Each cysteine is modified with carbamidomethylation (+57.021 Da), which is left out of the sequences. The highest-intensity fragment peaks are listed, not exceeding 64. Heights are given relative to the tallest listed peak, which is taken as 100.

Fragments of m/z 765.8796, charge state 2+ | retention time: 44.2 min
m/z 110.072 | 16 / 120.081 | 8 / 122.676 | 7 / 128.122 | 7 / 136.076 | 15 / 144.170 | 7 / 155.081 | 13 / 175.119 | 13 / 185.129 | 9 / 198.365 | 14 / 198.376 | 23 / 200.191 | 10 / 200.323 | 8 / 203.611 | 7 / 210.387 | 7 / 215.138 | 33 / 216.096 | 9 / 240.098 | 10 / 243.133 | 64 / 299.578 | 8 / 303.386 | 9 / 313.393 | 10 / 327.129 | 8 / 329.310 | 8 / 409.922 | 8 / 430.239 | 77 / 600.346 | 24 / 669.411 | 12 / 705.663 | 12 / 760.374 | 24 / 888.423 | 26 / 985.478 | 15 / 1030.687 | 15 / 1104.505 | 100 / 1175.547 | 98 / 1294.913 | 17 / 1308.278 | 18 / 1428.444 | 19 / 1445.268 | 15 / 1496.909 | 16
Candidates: {"LEIASEQCGLPSAR": "firm, 99%"}
Modifications: only the fixed ones
Calculated mass: 1529.7508 Da
Intensity explained: 57%
Cleavages seen: 8 of 13
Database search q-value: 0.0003
Precursor neutral mass: 1529.745 Da
Order not shown by the fragments: L1-E2, S5-E6, G9-L10, P11-A13
Ion assignments: 175.119 (y1+), 185.129 (internal-IA), 215.138 (a2+), 243.133 (b2+), 430.239 (y4+), 600.346 (y6+), 760.374 (y7+), 888.423 (y8+), 1104.505 (y10+), 1175.547 (y11+)

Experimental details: Organism(s): Schistosoma mansoni. The proteins had been digested by trypsin. MS/MS acquired on Q Exactive HF.